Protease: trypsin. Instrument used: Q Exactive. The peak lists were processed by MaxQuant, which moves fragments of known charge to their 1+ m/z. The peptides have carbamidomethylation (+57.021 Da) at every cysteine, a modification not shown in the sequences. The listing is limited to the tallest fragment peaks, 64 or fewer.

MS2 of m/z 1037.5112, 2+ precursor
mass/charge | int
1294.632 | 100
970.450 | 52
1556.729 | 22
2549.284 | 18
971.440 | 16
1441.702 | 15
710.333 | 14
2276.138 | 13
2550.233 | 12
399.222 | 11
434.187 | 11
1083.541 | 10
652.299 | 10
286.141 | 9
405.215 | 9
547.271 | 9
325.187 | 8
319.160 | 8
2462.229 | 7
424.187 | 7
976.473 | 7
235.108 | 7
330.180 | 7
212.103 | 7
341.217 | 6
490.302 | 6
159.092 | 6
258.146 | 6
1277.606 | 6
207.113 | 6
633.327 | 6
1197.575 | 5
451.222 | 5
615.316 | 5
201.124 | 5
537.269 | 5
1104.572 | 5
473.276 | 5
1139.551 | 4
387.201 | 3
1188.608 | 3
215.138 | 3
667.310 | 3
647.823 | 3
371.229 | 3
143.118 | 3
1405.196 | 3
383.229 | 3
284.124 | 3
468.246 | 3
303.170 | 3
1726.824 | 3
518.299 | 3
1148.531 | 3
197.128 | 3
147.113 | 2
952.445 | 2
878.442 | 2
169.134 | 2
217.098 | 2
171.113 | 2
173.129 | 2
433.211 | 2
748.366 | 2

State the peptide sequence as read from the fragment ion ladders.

The precursor at m/z 1037.5112, charge 2+, has a neutral mass of 2073.008 Da.

y ladder, read from the C-terminal end, beginning with water plus a proton (19.018):
y1 147.113: +128.095 = K
y3 319.160: +172.047 = tentatively D + G, order unknown
y4 434.187: +115.027 = D
y5 547.271: +113.084 = L/I
y6 710.333: +163.062 = Y
y8 970.450: +260.117 = tentatively L/I + M(+15.99), or P + Y, order unknown
y9 1083.541: +113.091 = L/I
y10 1197.575: +114.034 = N
y11 1294.632: +97.057 = P
y12 1441.702: +147.070 = F
y13 1556.729: +115.027 = D
y15 1726.824: +170.095 = tentatively A + V, or G + L/I, order unknown
Delta mass, final y ion to intact peptide (MH+): 347.19 = a gap, left open

b series, reading in from the N-terminus, initial value a proton (1.007):
b2 235.108: +234.101 = tentatively A + Y, or F + S, or H + P, order unknown
b4 405.215: +170.107 = tentatively A + V, or G + L/I, order unknown
b5 518.299: +113.084 = L/I
b6 633.327: +115.028 = D
b(n) 1104.572: +471.245 = a gap, left open

Given the precursor mass, the b ion at 235.108 and the y ion at 1726.824 break bonds that are 113.09 apart: L/I
Given the precursor mass, the b ion at 405.215 and the y ion at 1726.824 break bonds that are 57.02 apart: G

What the steps support is (234.101 Da)LGLDFPNL(260.117 Da)YLD(172.047 Da)K; they leave the rest open. Read L as L or I.

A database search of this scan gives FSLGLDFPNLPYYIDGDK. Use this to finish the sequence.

234.101 Da is FS, whose residues add up to 234.100.
260.117 Da is PY, whose residues add up to 260.116.
172.047 Da is GD, whose residues add up to 172.048.
Whole peptide: calculated 2073.010 Da, measured 2073.008.

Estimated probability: 99%
Peak annotations:
143.118  int. LG-CO
147.113  y1
171.113  int. LG
173.129  int. SL-CO
201.124  int. SL
207.113  a2
212.103  int. PN
217.098  b2-H2O
235.108  b2
258.146  int. SLG
286.141  int. GLD
319.160  y3
325.187  int. PNL
330.180  b3-H2O
371.229  int. SLGL
387.201  b4-H2O
399.222  int. LGLD
405.215  b4
424.187  int. PYY
433.211  int. GLDF
434.187  y4
490.302  a5
518.299  b5
537.269  int. LPYY
547.271  y5
615.316  b6-H2O
633.327  b6
647.823  y11^2+
652.299  int. PYYID
710.333  y6
748.366  int. PNLPYY
952.445  y8-H2O
970.450  y8
1083.541  y9
1104.572  b10
1197.575  y10
1277.606  y11-NH3
1294.632  y11
1441.702  y12
1556.729  y13
1726.824  y15